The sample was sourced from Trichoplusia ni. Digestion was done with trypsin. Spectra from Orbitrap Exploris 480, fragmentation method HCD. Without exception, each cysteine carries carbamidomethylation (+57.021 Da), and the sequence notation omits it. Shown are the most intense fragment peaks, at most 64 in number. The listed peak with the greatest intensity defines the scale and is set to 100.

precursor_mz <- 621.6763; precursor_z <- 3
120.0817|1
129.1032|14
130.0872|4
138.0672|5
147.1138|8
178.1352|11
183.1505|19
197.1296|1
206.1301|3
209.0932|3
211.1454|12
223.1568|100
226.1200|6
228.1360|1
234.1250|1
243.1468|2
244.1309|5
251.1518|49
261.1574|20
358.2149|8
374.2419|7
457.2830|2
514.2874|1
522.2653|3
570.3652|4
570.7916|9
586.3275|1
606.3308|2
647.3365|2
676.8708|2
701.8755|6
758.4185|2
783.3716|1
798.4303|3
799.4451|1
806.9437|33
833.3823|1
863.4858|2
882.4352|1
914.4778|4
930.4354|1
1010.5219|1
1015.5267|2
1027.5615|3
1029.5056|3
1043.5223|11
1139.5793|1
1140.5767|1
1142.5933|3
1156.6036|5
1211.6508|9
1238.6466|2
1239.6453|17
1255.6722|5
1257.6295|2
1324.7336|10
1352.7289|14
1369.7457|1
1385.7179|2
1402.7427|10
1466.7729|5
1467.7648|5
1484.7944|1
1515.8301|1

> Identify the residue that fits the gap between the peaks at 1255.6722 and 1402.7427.
Observed 147.0705, residue mass 147.0684, matched to phenylalanine (F).

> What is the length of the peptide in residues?
16 residues.

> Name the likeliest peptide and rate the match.
HIPIFVEGRDEPVINK, firm, 99%

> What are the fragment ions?
ion	m/z
y1	147.11
y2	261.16
y3	374.24
y5	570.37
y9	1027.56
y9²⁺	514.29
y10	1156.60
y11	1255.67
y12	1402.74
y12²⁺	701.88
y13	1515.83
y13²⁺	758.42
y14²⁺	806.94
y15²⁺	863.49
b2	251.15
b11²⁺	647.34
y1-H2O	129.10
y1-NH3	130.09
y2-H2O	243.15
y2-NH3	244.13
y10-NH3	1139.58
y11-NH3	1238.65
y12-NH3	1385.72
y14-NH3²⁺	798.43
a2	223.16
internal-IP-CO	183.15
internal-PV	197.13
internal-IP	211.15
internal-IN	228.14
internal-PIF	358.21
internal-PIFV	457.28
internal-PIFVE	586.33
immonium F	120.08
y10-NH3 M+1	1140.58

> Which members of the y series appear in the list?
y1, y2, y3, y5, y9, y10, y11, y12, y13, y14 and y15.

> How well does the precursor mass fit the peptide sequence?
+1.1 ppm, based on a calculated m/z of 621.6756.